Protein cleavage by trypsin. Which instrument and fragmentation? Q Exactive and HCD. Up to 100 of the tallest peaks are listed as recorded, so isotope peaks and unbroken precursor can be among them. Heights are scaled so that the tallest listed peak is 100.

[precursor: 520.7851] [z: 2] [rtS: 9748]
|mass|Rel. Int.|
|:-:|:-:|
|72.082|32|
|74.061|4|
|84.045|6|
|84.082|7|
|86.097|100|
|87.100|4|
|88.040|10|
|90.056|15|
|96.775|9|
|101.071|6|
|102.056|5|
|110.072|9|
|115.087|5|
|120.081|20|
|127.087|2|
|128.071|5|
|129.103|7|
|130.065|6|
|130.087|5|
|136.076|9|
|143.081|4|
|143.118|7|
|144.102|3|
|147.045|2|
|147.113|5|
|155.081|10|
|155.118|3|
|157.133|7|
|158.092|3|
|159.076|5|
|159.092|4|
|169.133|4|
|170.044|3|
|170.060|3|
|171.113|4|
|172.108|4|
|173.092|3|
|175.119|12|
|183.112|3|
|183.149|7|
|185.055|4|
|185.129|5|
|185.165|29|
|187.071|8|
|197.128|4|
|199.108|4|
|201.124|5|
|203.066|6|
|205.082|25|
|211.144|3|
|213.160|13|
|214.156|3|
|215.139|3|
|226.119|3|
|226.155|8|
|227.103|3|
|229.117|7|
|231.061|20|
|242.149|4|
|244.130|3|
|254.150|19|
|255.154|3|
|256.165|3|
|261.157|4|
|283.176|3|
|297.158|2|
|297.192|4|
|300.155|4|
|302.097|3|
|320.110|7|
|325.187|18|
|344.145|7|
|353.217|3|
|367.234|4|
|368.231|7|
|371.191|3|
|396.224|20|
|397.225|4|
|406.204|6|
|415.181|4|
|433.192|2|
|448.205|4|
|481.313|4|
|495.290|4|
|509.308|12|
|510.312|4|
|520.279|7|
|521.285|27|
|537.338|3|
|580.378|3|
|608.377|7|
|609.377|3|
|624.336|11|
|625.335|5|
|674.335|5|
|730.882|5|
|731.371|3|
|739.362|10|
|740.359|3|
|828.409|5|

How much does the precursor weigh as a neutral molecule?
1039.556 Da, i.e. (m/z − 1.00728) × 2.

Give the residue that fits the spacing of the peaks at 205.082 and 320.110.
The difference is 115.028, which corresponds to aspartate (D), residue mass 115.027.

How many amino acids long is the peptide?
It contains 11 residues.

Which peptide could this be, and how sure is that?
VLPGVAALDDA
Conf.: confident, 99%
Close rivals: none

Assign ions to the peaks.
72.082 = imm. V, 86.097 = imm. L/I, 87.100 = imm. L/I isotope, 88.040 = imm. D, 90.056 = y1+, 185.165 = a2+, 187.071 = y2-H2O+, 205.082 = y2+, 213.160 = b2+, 242.149 = VAA internal, 254.150 = PGV internal, 255.154 = PGV internal isotope, 256.165 = AAL internal, 300.155 = ALD internal, 302.097 = y3-H2O+, 320.110 = y3+, 325.187 = PGVA internal, 344.145 = LDD internal, 367.234 = b4+, 371.191 = AALD internal, 396.224 = PGVAA internal, 397.225 = PGVAA internal isotope, 415.181 = y4-H2O+, 433.192 = y4+, 509.308 = PGVAAL internal, 510.312 = PGVAAL internal isotope, 537.338 = b6+, 580.378 = a7+, 608.377 = b7+, 609.377 = b7+ isotope, 674.335 = y7+, 828.409 = y9+